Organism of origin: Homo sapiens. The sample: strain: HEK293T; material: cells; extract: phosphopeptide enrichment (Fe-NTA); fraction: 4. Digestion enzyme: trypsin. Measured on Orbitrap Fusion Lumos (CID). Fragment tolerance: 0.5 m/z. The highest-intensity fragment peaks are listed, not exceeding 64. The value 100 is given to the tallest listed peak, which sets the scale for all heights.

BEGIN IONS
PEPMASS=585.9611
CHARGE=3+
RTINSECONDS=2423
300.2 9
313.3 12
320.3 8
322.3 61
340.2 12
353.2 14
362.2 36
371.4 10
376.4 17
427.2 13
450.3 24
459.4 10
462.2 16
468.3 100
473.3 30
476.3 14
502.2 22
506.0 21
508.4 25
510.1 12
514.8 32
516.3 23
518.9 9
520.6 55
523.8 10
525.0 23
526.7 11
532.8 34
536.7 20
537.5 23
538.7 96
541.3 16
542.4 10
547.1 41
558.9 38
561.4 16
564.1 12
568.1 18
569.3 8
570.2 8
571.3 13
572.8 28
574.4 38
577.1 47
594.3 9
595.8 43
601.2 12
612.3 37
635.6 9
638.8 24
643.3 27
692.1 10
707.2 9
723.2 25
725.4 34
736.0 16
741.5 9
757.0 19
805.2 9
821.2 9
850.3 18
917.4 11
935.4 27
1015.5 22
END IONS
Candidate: [+229.1629]-RSTS[+79.9663]PIIGS[+79.9663]PPVR
Estimated confidence: leaning
Close rivals: [+229.1629]-RS[+79.9663]TSPIIGS[+79.9663]PPVR, doubtful; [+229.1629]-RST[+79.9663]S[+79.9663]PIIGSPPVR, doubtful; [+229.1629]-RS[+79.9663]TS[+79.9663]PIIGSPPVR, doubtful
Positional isomers that this scan does not fully resolve.
Protein match: Protein PAT1 homolog 1 (PATL1, Q86TB9)
Position in protein: 176-188
Organism: Homo sapiens
Measured neutral mass: 1754.861 Da
Labelled peaks, taking the likeliest candidate: y4 = 468.3; y7 = 805.2; y9 = 1015.5; y9(2+) = 508.4; b2 = 473.3; b3 = 574.4; b6(2+) = 476.3; b7(2+) = 532.8; b8(2+) = 561.4; y4-18 = 450.3; b4-98 = 643.3; b4-98(2+) = 322.3; b6-98(2+) = 427.2; b9-98(2+) = 595.8; y3 or b4(2+) = 371.4